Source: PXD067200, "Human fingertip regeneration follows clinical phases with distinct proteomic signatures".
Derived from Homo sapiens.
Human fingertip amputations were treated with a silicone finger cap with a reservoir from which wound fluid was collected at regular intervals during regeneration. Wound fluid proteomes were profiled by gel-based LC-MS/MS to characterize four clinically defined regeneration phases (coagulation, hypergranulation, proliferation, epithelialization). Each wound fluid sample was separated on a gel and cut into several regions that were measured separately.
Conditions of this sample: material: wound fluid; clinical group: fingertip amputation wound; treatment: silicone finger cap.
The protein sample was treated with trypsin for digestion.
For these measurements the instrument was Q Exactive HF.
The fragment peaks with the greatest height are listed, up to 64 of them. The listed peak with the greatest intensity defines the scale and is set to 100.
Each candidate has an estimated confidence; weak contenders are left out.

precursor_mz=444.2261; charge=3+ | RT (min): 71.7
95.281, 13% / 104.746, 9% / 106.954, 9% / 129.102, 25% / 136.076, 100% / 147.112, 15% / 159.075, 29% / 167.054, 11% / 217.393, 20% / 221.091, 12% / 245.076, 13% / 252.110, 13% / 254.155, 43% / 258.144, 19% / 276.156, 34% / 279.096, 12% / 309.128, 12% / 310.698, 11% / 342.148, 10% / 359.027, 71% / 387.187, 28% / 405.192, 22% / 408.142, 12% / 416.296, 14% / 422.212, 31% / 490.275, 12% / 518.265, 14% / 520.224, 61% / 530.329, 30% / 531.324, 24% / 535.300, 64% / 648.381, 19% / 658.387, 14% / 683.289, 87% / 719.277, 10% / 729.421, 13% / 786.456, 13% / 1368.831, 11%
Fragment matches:
m/z 147.112: y1 +K
m/z 276.156: y2 +E
m/z 405.192: y3 +E
m/z 520.224: y4 +D
m/z 683.289: y5 +Y
m/z 342.148: y5++
m/z 422.212: b4
m/z 535.300: b5 +I
m/z 648.381: b6 +L
m/z 129.102: y1-H2O
m/z 258.144: y2-H2O
m/z 387.187: y3-H2O
m/z 518.265: b5-NH3
m/z 245.076: internal DE
m/z 252.110: internal NH
m/z 279.096: internal YD
m/z 309.128: internal NHG
m/z 408.142: internal YDE
m/z 136.076: imm. Y
Ranking:
1. INHGILYDEEK	0.99
Theoretical neutral mass: 1329.6565 Da
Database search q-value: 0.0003
Measured neutral mass: 1329.656 Da
Residues the ladder does not order: I1-G4